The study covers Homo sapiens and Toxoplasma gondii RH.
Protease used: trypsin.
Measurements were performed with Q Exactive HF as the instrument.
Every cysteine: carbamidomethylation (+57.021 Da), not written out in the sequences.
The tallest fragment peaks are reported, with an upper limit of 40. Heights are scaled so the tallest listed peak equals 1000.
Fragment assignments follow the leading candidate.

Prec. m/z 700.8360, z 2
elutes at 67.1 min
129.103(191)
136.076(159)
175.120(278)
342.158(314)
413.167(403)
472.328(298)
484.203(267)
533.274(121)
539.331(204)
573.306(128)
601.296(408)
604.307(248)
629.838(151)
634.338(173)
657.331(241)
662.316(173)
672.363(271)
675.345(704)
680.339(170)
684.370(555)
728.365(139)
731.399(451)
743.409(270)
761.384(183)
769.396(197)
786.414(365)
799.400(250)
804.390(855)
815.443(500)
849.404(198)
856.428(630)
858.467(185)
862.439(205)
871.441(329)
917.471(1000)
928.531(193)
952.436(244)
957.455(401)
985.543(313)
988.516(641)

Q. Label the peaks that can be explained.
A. y1 (175.120), b4 (413.167), b5 (484.203), y4 (533.274), y5 (604.307), y6-H2O (657.331), y6 (675.345), y7 (804.390), y8 (917.471), y9 (988.516)

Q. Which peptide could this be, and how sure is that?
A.
#1 (pyro)-QTEAALEAAETQR, very strong